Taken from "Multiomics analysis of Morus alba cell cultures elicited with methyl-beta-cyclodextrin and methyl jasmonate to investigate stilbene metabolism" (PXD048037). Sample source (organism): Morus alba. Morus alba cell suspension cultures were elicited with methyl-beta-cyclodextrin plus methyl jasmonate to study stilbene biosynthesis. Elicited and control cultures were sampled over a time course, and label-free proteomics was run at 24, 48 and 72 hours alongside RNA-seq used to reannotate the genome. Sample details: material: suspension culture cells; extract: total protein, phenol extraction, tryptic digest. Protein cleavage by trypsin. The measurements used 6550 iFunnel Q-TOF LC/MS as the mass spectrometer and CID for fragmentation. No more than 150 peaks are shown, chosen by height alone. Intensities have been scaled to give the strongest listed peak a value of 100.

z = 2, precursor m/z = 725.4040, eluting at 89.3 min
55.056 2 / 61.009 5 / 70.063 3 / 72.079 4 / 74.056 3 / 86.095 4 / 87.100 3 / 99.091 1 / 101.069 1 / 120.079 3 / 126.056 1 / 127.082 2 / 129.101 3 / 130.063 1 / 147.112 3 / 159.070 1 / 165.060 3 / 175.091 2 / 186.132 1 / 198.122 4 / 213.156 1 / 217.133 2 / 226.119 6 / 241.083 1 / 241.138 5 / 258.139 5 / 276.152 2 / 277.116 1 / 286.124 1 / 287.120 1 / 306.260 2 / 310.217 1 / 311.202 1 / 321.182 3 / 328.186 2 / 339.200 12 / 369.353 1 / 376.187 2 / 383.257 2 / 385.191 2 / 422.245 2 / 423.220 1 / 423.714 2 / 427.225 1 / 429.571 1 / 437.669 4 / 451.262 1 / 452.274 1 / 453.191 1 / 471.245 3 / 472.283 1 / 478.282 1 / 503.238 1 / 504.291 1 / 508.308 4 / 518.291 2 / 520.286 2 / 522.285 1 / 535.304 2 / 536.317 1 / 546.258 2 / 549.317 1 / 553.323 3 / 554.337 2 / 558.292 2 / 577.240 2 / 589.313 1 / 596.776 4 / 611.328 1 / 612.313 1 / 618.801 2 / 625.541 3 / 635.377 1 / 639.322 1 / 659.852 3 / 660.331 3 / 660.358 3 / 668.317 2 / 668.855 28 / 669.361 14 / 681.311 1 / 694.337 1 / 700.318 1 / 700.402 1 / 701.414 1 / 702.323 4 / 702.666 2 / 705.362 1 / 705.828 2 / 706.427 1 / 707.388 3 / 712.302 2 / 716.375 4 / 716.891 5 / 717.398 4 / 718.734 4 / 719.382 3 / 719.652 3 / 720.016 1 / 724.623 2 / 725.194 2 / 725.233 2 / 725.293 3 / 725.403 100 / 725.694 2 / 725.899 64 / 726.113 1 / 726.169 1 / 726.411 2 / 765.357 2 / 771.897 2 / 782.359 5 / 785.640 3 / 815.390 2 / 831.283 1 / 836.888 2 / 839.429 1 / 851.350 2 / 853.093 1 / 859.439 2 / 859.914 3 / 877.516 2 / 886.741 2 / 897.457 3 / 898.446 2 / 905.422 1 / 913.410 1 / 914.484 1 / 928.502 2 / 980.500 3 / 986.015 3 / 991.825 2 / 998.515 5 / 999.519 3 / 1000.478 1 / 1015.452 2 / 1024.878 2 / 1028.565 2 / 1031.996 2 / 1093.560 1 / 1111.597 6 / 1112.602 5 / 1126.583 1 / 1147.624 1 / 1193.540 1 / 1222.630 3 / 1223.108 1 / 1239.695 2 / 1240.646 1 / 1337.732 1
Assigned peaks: 147.112 (y1+), 276.152 (y2+), 423.220 (y3+), 522.285 (y4+), 635.377 (y5+), 897.457 (y7+), 998.515 (y8+), 1111.597 (y9+), 668.855 (y11++), 339.200 (b3+), 553.323 (b5+), 700.402 (b6+), 928.502 (b8+), 129.101 (y1-H2O+), 258.139 (y2-H2O+), 504.291 (y4-H2O+), 980.500 (y8-H2O+), 1222.630 (y10-NH3+), 611.328 (y10-H2O++), 659.852 (y11-H2O++), 660.331 (y11-NH3++), 311.202 (a3+), 716.891 (parent-NH3++), 328.186 (internal DLV), 70.063 (imm(P)), 72.079 (imm(V)), 86.095 (imm(L/I)), 101.069 (imm(Q)), 120.079 (imm(F)), 660.358 (y11-H2O++ isotope), 669.361 (y11++ isotope), 717.398 (parent-NH3++ isotope), 999.519 (y8+ isotope), 1112.602 (y9+ isotope)
Top hit: IPQLTFDLVFEK - 0.99
Modifications: none; Calculated monoisotopic mass: 1448.7915 Da; Precursor error: +1.3 ppm; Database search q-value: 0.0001; Protein: Histone deacetylase HDT1 (L484_003291, W9R3F0); Observed mass: 1448.793 Da